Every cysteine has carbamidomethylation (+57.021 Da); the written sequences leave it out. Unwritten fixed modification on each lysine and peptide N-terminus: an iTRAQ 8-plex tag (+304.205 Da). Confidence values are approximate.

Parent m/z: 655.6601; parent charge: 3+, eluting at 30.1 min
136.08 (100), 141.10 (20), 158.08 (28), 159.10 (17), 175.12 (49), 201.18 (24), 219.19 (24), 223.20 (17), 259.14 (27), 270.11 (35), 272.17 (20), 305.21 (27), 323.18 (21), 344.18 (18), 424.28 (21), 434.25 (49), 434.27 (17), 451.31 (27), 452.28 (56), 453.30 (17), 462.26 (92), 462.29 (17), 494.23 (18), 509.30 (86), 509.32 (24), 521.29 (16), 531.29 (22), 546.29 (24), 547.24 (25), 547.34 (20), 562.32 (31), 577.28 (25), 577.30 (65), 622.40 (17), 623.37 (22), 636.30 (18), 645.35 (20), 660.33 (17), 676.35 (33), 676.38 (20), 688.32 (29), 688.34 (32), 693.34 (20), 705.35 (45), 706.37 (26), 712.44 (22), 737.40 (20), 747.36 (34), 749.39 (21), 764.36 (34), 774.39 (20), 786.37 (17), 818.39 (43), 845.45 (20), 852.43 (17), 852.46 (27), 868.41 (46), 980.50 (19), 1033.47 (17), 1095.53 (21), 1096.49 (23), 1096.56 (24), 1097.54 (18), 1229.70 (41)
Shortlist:
1. EQNLDSEAEVEELR [95%]
Modifications: only the fixed ones
Theoretical neutral mass: 1963.9641 Da
Mass error: -2.9 ppm
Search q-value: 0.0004
Protein: Oxidation resistance protein 1 (OXR1, A0ABI7WIA0)
Location: 491-504
Taxon: Felis catus
Precursor neutral mass: 1963.958 Da
Order not shown by the fragments: L4-E7, E11-L13
Fragment ions: {"y1": 175.12, "y4": 546.29, "y5": 645.35, "y5^2+": 323.18, "y6": 774.39, "y7": 845.45, "b1": 434.25, "b2": 562.32, "b3": 676.35, "y11-H2O^2+": 636.30, "y12-H2O^2+": 693.34, "whole tag": 305.21}
Probably co-isolated: ESDGAPGDLASLENER/3 at m/z 655.32, with y4 547.24, y5 660.33, y6 747.36, b8 1033.47

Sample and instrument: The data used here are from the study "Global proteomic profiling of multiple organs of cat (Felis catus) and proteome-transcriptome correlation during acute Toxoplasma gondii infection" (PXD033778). The sample under study is from Felis catus. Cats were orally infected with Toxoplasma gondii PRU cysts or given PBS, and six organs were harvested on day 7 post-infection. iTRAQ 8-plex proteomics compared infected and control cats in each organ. Conditions of this sample: time: 7 days post-infection. The digest was prepared with trypsin. Instrument for these spectra: TripleTOF 5600.